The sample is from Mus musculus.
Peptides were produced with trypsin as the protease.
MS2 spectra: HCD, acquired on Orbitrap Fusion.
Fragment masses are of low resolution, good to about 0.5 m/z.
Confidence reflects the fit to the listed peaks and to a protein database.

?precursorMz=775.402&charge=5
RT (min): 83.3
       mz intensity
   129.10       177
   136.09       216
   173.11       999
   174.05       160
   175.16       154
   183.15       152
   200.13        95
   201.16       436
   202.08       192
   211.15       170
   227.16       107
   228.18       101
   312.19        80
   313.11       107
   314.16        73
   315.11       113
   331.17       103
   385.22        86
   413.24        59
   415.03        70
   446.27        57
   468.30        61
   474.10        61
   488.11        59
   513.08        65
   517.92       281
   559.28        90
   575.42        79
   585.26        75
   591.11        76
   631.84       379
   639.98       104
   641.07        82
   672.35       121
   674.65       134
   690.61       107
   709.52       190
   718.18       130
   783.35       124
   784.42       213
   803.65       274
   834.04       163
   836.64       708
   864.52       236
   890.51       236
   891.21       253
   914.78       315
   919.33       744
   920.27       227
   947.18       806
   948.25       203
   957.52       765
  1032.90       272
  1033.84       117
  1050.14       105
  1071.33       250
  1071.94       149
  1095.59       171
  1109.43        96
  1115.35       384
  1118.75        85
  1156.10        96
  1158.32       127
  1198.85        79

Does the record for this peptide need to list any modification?
No reportable modification.

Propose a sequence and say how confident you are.
SLNSEMDNILANLRLPAKPEVSSDEDVQYRVITR
How sure: almost certain, 99%

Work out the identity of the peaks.
136.09 is immonium Y | 173.11 is a2 | 183.15 is b2-H2O | 201.16 is b2 | 315.11 is b3 | 385.22 is b4-NH3 | 446.27 is b8²⁺ | 468.30 is y7²⁺ | 488.11 is y4 | 513.08 is b5-H2O | 517.92 is y8²⁺ | 575.42 is y9²⁺ | 639.98 is y10²⁺ | 674.65 is y17³⁺ | 784.42 is y13²⁺ | 834.04 is y14²⁺ or b15-H2O²⁺ | 891.21 is b8 | 947.18 is y16²⁺ or b26³⁺ | 957.52 is y25³⁺ | 1115.35 is y29³⁺ | 1158.32 is y30³⁺